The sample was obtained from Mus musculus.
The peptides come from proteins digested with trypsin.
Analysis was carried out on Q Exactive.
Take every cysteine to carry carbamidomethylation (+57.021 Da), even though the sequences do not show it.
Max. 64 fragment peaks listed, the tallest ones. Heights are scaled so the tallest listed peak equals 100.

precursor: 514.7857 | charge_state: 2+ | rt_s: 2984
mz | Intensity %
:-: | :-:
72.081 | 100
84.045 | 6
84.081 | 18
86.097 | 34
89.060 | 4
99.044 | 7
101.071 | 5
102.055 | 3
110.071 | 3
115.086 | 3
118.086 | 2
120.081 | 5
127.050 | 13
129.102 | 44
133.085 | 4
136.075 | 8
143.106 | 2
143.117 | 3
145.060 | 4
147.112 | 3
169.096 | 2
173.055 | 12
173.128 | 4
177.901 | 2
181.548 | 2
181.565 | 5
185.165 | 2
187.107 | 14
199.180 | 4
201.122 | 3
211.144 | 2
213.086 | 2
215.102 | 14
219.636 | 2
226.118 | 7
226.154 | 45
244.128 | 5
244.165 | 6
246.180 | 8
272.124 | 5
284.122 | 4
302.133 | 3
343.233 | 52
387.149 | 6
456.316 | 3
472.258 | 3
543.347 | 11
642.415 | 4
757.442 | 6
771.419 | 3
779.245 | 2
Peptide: GDVDVSLPKV
Chance of being right: 0.99
Mods: none
Elemental formula: C45H77N11O16
Monoisotopic mass: 1027.5550 Da
Precursor mass error: +1.8 ppm
Cleavages seen: 8 of 9
Taxon: Mus musculus
Precursor neutral mass: 1027.557 Da
Stretches of unproven order: G1-D2
Annotation:
72.081	immonium V
84.081	immonium K-NH3
86.097	immonium L/I
118.086	y1
145.060	a2
169.096	VS-H2O internal
173.055	b2
173.128	SL-CO internal
187.107	VS internal
201.122	SL internal
211.144	LP internal
215.102	DV internal
226.154	PK internal
244.128	a3
246.180	y2
272.124	b3
284.122	DVS-H2O internal
302.133	DVS internal
343.233	y3
387.149	b4
456.316	y4
543.347	y5
642.415	y6
757.442	y7